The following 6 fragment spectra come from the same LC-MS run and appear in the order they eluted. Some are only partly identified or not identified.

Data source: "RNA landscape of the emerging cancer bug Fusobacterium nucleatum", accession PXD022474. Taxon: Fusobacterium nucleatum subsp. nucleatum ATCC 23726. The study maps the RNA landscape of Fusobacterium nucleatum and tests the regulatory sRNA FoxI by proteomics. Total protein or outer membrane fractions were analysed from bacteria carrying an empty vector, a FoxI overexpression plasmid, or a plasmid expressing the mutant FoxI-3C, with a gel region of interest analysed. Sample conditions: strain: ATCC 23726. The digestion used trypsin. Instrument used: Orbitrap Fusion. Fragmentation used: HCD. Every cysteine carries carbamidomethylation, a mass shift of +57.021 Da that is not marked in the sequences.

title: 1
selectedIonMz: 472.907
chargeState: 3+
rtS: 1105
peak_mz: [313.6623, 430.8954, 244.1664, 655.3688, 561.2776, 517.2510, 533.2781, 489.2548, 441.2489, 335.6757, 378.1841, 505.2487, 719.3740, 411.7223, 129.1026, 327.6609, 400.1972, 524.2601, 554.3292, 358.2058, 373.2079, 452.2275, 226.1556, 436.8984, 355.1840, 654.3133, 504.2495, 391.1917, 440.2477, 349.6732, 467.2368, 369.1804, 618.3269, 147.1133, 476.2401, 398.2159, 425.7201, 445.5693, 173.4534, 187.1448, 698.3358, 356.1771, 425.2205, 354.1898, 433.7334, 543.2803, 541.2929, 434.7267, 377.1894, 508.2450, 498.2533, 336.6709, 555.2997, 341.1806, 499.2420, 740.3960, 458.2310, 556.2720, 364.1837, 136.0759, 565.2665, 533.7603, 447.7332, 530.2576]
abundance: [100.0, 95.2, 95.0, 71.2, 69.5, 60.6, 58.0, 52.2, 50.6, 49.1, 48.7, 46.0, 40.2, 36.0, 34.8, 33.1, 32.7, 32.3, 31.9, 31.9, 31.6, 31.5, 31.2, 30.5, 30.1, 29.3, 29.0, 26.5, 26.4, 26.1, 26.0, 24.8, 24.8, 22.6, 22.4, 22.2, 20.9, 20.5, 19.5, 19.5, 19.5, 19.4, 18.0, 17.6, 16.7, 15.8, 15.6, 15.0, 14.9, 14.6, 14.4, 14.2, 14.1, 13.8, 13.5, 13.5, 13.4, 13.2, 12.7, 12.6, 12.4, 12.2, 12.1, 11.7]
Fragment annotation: y1 = 147.1133, y2 = 244.1664, y3 = 358.2058, y4 = 505.2487, y5 = 618.3269, y6 = 719.3740, b3 = 398.2159, b4 = 561.2776, b5 = 698.3358, b5^2 = 349.6732, b6^2 = 400.1972, b8^2 = 530.2576, y1-H2O = 129.1026, y2-H2O = 226.1556, y3-NH3 = 341.1806, y4-CH4SO = 441.2489, y5-CH4SO = 554.3292, b6-H2O^2 = 391.1917, b7-H2O^2 = 447.7332, precursor-NH3^3 = 467.2368, Imm-Y = 136.0759
Peptide call: [+26.0157]-TRNYHTLM[+15.9949]NPK
Confidence in the match: 0.45
Runners-up: anything else (prob. 0.55)
Precursor neutral mass: 1415.699 Da

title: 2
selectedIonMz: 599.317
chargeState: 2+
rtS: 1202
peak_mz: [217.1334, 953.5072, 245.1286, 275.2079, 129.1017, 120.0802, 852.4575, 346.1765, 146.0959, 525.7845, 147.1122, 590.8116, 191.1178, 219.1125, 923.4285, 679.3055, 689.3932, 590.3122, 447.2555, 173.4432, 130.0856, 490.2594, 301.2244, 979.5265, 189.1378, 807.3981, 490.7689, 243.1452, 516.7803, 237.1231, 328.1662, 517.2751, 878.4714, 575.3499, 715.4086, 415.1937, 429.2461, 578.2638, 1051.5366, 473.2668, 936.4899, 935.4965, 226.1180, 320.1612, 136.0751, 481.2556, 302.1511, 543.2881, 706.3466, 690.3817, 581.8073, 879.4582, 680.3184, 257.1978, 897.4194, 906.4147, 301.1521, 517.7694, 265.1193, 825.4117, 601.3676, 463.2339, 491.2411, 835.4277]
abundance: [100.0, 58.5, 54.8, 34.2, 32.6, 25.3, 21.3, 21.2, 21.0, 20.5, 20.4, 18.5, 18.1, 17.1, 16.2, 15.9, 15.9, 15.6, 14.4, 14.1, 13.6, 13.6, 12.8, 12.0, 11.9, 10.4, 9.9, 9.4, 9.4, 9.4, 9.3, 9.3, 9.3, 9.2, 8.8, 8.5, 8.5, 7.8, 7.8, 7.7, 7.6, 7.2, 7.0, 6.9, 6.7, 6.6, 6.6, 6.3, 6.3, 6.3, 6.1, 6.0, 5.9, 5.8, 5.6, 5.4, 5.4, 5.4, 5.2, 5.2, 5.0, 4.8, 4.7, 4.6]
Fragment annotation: -
Peptide call: unknown
Precursor neutral mass: 1196.619 Da

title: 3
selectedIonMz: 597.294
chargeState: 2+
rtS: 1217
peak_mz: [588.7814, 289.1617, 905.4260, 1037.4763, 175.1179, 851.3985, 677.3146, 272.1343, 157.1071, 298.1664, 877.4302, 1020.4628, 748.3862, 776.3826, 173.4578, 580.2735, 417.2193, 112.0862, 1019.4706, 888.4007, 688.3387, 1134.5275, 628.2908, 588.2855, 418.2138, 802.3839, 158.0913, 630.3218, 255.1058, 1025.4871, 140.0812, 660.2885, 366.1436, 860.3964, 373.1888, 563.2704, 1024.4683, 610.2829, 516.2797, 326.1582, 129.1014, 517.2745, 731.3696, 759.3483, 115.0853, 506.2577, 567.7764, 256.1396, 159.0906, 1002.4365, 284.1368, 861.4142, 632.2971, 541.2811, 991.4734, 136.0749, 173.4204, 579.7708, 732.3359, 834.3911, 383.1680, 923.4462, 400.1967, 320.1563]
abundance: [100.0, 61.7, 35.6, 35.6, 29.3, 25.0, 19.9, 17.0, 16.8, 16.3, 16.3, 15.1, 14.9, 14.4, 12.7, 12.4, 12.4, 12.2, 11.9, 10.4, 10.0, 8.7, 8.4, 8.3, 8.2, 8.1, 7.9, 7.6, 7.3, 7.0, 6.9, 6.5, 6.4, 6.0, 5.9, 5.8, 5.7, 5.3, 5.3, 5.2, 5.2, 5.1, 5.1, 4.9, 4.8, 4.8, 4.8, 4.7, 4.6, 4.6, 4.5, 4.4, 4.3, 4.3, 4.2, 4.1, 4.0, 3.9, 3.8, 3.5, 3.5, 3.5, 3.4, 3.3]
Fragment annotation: y1 = 175.1179, y2 = 289.1617, y4 = 517.2745, y6 = 688.3387, y7 = 851.3985, y8 = 1037.4763, b3 = 506.2577, b4 = 563.2704, b5 = 677.3146, b6 = 776.3826, b7 = 905.4260, b8 = 1019.4706, y1-H2O = 157.1071, y1-NH3 = 158.0913, y2-NH3 = 272.1343, y3-H2O = 400.1967, y8-NH3 = 1020.4628, b2-NH3 = 326.1582, b5-NH3 = 660.2885, b6-NH3 = 759.3483, b7-NH3 = 888.4007, b8-NH3 = 1002.4365, a6 = 748.3862, a7 = 877.4302, a8 = 991.4734, precursor-H2O^2 = 588.2855, precursor-NH3^2 = 588.7814, Imm-R-NH3 = 112.0862, Imm-Y = 136.0749, Imm-W = 159.0906
Peptide call: RWYGNVENR
Confidence in the match: 0.99
Theoretical neutral mass: 1192.5738 Da; Bonds covered: 8 of 8; Precursor neutral mass: 1192.573 Da

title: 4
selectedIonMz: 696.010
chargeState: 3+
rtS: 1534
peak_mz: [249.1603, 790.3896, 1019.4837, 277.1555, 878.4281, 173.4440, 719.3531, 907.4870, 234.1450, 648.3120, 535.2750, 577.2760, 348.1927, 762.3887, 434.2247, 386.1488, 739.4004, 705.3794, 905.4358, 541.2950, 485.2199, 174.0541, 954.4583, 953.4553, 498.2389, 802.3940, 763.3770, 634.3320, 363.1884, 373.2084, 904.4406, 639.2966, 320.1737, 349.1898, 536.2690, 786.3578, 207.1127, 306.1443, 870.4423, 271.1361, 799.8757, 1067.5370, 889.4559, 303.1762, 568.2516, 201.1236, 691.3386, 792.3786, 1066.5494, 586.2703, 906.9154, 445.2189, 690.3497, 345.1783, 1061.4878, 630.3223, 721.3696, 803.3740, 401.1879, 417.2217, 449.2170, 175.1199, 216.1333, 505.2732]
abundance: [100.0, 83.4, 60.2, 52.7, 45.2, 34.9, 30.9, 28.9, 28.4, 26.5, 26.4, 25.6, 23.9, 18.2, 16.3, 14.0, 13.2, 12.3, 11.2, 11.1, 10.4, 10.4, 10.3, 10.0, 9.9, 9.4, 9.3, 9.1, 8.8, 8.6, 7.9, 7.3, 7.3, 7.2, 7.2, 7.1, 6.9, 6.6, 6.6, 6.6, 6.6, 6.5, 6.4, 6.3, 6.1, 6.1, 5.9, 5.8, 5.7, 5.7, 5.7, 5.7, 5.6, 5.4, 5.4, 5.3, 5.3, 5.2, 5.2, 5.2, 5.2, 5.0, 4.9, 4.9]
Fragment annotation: y2 = 234.1450, y3 = 363.1884, y4 = 434.2247, y7 = 719.3531, y8 = 905.4358, y9 = 1019.4837, b2 = 277.1555, b3 = 348.1927, y2-H2O = 216.1333, y3-H2O = 345.1783, a2 = 249.1603, internal YAA = 306.1443, internal EYR = 449.2170
Peptide call: LYAAAGAEYRNWAVN[+0.9840]AESK isolated at M+1
Confidence in the match: 0.85
Runners-up: anything else (prob. 0.15)
Theoretical neutral mass: 2083.9963 Da; Bonds covered: 8 of 18; Precursor neutral mass: 2085.008 Da (M+1 peak)

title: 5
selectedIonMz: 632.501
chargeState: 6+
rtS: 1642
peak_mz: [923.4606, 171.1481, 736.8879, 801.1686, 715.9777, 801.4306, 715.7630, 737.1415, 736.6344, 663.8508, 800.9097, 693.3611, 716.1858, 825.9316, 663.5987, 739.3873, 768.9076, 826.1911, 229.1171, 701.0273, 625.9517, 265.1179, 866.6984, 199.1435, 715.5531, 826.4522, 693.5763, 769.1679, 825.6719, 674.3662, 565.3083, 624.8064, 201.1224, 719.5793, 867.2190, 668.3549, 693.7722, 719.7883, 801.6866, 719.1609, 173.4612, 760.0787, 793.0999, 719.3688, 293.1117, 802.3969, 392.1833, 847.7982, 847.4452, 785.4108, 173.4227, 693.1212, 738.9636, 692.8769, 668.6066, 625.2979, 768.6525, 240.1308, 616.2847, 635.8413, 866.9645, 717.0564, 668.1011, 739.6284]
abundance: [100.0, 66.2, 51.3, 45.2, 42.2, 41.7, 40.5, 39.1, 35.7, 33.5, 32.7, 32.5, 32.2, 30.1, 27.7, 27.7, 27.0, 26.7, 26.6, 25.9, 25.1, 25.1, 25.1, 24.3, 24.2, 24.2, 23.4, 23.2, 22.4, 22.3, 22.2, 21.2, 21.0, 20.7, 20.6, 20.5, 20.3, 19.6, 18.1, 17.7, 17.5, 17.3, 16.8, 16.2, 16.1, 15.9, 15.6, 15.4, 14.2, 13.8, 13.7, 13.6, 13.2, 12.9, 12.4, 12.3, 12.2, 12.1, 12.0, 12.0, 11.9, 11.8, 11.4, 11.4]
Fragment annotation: y4 = 565.3083, y8 = 923.4606, y18^3 = 701.0273, b2 = 199.1435, b6 = 719.3688, b7 = 847.4452, a2 = 171.1481
Peptide call: VVEYVEKPVIVYRDREVAPAWRPN[+0.9840]GSVDVQYR
Confidence in the match: 0.25
Runners-up: anything else (prob. 0.75)
Precursor neutral mass: 3788.962 Da

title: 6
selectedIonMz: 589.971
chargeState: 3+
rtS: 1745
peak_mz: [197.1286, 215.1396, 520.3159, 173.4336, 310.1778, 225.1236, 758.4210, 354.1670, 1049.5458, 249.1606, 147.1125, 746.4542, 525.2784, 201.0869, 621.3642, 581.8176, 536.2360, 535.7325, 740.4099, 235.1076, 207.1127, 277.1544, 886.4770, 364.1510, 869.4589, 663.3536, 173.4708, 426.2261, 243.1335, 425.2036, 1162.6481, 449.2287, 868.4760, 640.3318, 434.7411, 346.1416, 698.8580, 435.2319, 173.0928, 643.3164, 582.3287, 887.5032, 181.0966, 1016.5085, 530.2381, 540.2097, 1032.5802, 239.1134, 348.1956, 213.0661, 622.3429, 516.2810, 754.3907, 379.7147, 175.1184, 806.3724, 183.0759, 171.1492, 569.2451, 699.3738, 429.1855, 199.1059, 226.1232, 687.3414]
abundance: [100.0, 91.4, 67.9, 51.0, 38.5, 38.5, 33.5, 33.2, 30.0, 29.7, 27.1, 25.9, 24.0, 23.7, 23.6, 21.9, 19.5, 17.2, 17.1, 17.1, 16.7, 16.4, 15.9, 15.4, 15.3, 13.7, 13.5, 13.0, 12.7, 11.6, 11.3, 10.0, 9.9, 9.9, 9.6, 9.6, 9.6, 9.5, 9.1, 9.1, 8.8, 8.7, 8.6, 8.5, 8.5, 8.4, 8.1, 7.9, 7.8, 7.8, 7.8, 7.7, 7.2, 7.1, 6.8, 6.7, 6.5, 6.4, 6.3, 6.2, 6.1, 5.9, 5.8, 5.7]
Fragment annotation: y1 = 147.1125, y2 = 310.1778, y4 = 520.3159, y5 = 621.3642, y6 = 758.4210, y6^2 = 379.7147, y7 = 886.4770, y8 = 1049.5458, y8^2 = 525.2784, y9 = 1162.6481, y9^2 = 581.8176, y10^2 = 663.3536, y11^2 = 698.8580, b2 = 243.1335, y6-H2O = 740.4099, y7-H2O = 868.4760, y7-NH3 = 869.4589, y7-H2O^2 = 434.7411, y7-NH3^2 = 435.2319, y12-H2O^2 = 754.3907, b2-H2O = 225.1236, b3-H2O = 354.1670, b4-H2O = 425.2036, a2 = 215.1396, internal EA-CO = 173.0928, internal EA-H2O = 183.0759, internal EA = 201.0869, internal AY-CO = 207.1127, internal AY = 235.1076, internal HT = 239.1134, internal YL-CO = 249.1606, internal YL = 277.1544, internal EAY-H2O = 346.1416, internal AYL = 348.1956, internal EAY = 364.1510, internal YQHT = 530.2381
Peptide call: EIEAYLYQHTPLYK
Confidence in the match: 0.99
Theoretical neutral mass: 1766.8879 Da; Bonds covered: 11 of 13; Precursor neutral mass: 1766.891 Da